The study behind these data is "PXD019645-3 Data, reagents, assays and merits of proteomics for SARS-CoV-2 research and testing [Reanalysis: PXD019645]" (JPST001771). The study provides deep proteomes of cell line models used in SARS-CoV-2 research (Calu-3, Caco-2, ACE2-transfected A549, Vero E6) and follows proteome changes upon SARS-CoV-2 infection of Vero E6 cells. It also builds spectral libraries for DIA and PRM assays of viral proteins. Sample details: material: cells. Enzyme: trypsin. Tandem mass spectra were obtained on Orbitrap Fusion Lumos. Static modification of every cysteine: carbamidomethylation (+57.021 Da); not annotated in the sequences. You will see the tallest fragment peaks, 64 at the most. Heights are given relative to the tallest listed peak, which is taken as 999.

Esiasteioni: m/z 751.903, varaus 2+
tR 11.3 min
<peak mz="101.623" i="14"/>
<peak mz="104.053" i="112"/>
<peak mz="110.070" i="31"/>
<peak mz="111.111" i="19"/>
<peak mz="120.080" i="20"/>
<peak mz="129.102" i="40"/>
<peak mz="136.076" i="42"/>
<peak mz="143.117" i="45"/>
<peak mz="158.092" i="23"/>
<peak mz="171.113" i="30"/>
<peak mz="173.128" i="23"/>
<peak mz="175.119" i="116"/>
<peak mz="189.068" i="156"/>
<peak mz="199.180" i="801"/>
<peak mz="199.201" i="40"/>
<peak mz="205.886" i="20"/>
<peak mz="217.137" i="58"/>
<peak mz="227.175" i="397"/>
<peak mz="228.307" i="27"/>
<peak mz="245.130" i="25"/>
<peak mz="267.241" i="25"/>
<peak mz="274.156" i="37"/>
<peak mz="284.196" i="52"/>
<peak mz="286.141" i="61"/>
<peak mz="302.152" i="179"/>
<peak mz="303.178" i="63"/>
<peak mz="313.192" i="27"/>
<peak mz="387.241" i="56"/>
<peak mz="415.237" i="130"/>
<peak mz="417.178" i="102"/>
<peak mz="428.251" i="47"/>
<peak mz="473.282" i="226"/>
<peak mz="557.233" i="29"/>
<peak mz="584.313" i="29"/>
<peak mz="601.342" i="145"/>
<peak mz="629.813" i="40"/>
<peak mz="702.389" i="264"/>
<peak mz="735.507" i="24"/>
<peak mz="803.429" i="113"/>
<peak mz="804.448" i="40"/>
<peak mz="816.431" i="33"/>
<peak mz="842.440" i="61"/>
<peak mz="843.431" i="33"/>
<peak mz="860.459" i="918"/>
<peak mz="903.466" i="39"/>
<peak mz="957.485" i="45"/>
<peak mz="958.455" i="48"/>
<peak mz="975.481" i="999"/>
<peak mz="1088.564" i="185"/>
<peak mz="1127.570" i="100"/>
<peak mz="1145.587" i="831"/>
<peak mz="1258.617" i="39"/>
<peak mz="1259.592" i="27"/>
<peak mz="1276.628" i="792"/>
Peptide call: LIMGLDGTTQGLQR (secure, 99%)
Backbone bonds with an ion: 11 of 13; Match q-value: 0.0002; Order not fixed by the main ion series: G11-L12
Assigned peaks: 104.053 immonium M, 143.117 internal GL-CO, 158.092 y1-NH3, 171.113 internal GL, 175.119 y1, 189.068 internal MG, 199.180 a2, 217.137 internal IM-CO, 227.175 b2, 245.130 internal IM, 286.141 internal GLD, 302.152 internal IMG, 303.178 y2, 387.241 a4, 415.237 b4, 417.178 internal MGLD, 473.282 y4, 584.313 y5-NH3, 601.342 y5, 629.813 y12-H2O++, 702.389 y6, 803.429 y7, 842.440 y8-H2O, 843.431 y8-NH3, 860.459 y8, 958.455 y9-NH3, 975.481 y9, 1088.564 y10, 1127.570 y11-H2O, 1145.587 y11, 1258.617 y12-H2O, 1259.592 y12-NH3, 1276.628 y12